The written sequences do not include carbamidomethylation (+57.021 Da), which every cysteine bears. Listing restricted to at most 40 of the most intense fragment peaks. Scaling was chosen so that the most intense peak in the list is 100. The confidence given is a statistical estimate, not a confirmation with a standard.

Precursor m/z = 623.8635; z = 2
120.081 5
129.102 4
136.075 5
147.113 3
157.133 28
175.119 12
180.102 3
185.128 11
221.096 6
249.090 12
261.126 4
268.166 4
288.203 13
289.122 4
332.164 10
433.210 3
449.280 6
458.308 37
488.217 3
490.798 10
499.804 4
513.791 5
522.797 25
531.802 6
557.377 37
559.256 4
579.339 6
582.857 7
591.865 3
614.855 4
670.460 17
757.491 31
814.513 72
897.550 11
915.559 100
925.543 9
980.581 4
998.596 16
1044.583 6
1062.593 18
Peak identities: 157.133 (a2); 175.119 (y1); 185.128 (b2); 221.096 (int(M(ox)T-CO)); 249.090 (int(M(ox)T)); 261.126 (int(LM(ox))); 268.166 (b3-CH4SO); 288.203 (y2); 332.164 (b3); 433.210 (b4); 449.280 (y9-H2O++); 458.308 (y4); 499.804 (y10-CH4SO++); 522.797 (y10-H2O++); 531.802 (y10++); 557.377 (y5); 559.256 (b6-H2O); 579.339 (y11-H2O++); 591.865 (p-CH4SO++); 614.855 (p-H2O++); 670.460 (y6); 757.491 (y7); 814.513 (y8); 897.550 (y9-H2O); 915.559 (y9); 998.596 (y10-CH4SO); 1044.583 (y10-H2O); 1062.593 (y10)
Best candidate: ALM(ox)TGSIVGIIR
Match confidence: 0.99
Monoisotopic mass: 1245.7115 Da; Share of listed intensity explained: 89%; Cleavages seen: 9 of 11; Residues the ladder does not order: A1-L2, G9-I10

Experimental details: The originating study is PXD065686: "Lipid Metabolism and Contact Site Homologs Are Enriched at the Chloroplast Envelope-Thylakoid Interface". The biological material was derived from Lathyrus oleraceus. The digestion used trypsin. Tandem mass spectra were obtained on Orbitrap Eclipse.